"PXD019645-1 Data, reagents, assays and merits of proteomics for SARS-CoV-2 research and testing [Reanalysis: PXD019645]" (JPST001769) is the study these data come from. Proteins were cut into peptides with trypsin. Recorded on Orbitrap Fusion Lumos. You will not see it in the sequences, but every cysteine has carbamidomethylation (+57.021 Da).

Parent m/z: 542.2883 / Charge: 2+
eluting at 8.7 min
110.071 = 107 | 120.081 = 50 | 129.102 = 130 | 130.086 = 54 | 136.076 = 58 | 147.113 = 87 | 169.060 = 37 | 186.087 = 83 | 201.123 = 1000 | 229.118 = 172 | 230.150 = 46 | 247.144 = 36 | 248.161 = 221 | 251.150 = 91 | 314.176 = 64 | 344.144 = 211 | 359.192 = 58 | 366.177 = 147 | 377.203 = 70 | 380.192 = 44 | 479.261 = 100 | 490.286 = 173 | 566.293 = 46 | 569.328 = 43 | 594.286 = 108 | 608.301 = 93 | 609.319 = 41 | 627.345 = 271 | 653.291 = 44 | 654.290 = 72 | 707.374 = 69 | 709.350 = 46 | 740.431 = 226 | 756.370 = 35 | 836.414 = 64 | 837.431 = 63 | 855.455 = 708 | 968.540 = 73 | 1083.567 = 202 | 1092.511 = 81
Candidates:
#1 DIDLHLETK	99%
Modified residues: none | Molecular formula: C47H78N12O17 | Monoisotopic mass: 1082.5608 Da | Precursor mass error: +1.2 ppm | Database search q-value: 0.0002 | Precursor neutral mass: 1082.562 Da
Explained peaks:
110.071 = 107 "imm. H" | 120.081 = 50 "none" | 129.102 = 130 "y1-H2O" | 130.086 = 54 "y1-NH3" | 136.076 = 58 "none" | 147.113 = 87 "y1" | 169.060 = 37 "none" | 186.087 = 83 "none" | 201.123 = 1000 "a2" | 229.118 = 172 "b2" | 230.150 = 46 "y2-H2O" | 247.144 = 36 "none" | 248.161 = 221 "y2" | 251.150 = 91 "internal-LH" | 314.176 = 64 "y5++" | 344.144 = 211 "b3" | 359.192 = 58 "y3-H2O" | 366.177 = 147 "internal-DLH" | 377.203 = 70 "y3" | 380.192 = 44 "internal-HLE" | 479.261 = 100 "internal-IDLH" | 490.286 = 173 "y4" | 566.293 = 46 "a5" | 569.328 = 43 "none" | 594.286 = 108 "b5" | 608.301 = 93 "none" | 609.319 = 41 "none" | 627.345 = 271 "y5" | 653.291 = 44 "none" | 654.290 = 72 "none" | 707.374 = 69 "b6" | 709.350 = 46 "none" | 740.431 = 226 "y6" | 756.370 = 35 "none" | 836.414 = 64 "b7" | 837.431 = 63 "none" | 855.455 = 708 "y7" | 968.540 = 73 "y8" | 1083.567 = 202 "prec" | 1092.511 = 81 "none"